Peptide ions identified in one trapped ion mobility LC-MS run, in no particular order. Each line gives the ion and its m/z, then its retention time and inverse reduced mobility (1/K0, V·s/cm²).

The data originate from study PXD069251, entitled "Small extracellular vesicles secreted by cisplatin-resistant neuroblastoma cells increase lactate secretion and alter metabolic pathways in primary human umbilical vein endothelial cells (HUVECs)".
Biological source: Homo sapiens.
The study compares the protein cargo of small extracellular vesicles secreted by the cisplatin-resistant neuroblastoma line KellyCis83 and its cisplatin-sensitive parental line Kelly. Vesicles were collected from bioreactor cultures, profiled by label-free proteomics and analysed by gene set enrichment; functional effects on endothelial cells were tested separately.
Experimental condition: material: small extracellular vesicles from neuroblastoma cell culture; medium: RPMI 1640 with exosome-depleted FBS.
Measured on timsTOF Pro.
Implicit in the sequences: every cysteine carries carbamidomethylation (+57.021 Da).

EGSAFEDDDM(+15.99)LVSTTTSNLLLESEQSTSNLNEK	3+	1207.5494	50.2	1.092
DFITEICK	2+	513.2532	32.4	0.812
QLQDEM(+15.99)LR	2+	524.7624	13.8	0.854
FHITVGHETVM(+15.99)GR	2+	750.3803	18.2	1.077
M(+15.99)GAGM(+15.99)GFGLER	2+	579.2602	19.6	0.863
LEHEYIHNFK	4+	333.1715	13.7	0.705
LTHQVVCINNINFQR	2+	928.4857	29.0	1.101
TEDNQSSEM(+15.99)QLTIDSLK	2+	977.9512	28.8	1.143
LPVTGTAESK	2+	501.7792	12.4	0.826
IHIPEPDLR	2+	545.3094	26.2	0.869
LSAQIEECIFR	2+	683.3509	36.1	0.951
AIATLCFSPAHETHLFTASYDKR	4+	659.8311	33.4	0.898
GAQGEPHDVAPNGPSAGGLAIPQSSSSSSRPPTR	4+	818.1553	22.0	1.034
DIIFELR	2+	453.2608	40.0	0.816
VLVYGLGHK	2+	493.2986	18.9	0.865
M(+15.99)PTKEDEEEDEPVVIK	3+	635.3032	18.0	0.905
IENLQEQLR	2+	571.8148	21.5	0.894
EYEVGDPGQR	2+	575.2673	13.7	0.866
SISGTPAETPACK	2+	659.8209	13.2	0.914
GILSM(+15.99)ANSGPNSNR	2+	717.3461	15.9	0.965
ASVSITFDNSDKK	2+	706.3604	18.8	0.998
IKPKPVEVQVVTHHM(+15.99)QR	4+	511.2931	10.7	0.804
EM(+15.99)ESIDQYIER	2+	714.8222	27.9	0.963
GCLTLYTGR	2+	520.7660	23.2	0.854
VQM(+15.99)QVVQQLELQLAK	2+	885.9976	38.6	1.122
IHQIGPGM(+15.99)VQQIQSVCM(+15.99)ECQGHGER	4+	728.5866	21.4	0.901
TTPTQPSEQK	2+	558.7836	7.8	0.838
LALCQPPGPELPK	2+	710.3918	31.6	0.980
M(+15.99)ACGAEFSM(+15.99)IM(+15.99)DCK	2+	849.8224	21.9	1.042
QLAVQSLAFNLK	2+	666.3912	41.2	0.961
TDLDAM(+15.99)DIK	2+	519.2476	17.5	0.843
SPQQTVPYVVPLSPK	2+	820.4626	35.0	1.050
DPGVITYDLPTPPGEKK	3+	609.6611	32.4	0.861
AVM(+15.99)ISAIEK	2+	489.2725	20.2	0.823
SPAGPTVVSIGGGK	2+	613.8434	22.1	0.894
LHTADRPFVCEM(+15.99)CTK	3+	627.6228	13.5	0.849
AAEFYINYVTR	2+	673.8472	35.3	0.949
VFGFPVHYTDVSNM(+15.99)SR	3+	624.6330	33.3	0.822
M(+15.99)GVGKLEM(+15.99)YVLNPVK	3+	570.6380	32.5	0.812
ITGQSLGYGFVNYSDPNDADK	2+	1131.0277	36.2	1.229
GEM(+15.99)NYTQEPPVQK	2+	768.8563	14.6	0.977
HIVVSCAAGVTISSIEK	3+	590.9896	29.7	0.906
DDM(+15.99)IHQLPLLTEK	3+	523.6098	33.2	0.777
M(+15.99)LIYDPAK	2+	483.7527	21.9	0.805
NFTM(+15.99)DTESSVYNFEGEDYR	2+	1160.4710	34.8	1.198
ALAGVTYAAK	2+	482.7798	17.9	0.818
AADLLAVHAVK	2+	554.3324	22.1	0.927
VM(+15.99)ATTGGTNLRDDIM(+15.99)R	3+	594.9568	17.9	0.861
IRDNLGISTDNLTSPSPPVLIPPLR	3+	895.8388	46.9	1.001
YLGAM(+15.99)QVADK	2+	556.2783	14.8	0.872
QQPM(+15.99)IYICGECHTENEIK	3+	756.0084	23.9	0.957
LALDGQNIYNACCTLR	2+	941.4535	34.7	1.102
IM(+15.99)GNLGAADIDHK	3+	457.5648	16.5	0.806
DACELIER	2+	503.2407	20.9	0.820
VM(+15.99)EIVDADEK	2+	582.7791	15.7	0.882
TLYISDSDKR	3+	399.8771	13.2	0.721